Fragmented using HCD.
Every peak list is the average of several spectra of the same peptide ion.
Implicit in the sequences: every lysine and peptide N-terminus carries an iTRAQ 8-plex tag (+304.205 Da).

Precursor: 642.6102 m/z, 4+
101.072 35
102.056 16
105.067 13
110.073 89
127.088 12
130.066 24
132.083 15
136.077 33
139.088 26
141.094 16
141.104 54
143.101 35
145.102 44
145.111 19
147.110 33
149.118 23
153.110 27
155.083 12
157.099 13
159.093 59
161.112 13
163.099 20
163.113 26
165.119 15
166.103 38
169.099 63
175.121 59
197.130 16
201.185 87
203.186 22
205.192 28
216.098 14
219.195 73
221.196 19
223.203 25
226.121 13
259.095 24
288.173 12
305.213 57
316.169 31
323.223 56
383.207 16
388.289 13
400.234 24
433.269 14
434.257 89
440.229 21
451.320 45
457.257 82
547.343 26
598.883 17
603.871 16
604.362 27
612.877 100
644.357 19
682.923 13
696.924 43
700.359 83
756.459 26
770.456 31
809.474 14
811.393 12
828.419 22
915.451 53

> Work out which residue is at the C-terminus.
Arginine, written R.

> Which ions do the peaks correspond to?
y1+ 175.121, y3+ 400.234, y4+ 457.257, y6+ 700.359, y7+ 828.419, y8+ 915.451, b1+ 434.257, b2+ 547.343, b3+ 604.362, b6++ 612.877, b8++ 696.924, b9++ 770.456, y3-NH3+ 383.207, y4-NH3+ 440.229, y7-NH3+ 811.393, b6-H2O++ 603.871, int PAF 316.169, imm(Q) 101.072, imm(E) 102.056, imm(W) 159.093, intact tag 305.213

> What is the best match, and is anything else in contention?
EIGSTKPAFISQGWGPQR
Estimated confidence: 0.99

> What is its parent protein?
Dimethyl sulfoxide reductase DmsA (dmsA, P18775), residues 373 to 390.

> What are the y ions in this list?
y1, y3, y4, y6, y7 and y8.

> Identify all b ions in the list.
b1, b2, b3, b6, b8 and b9.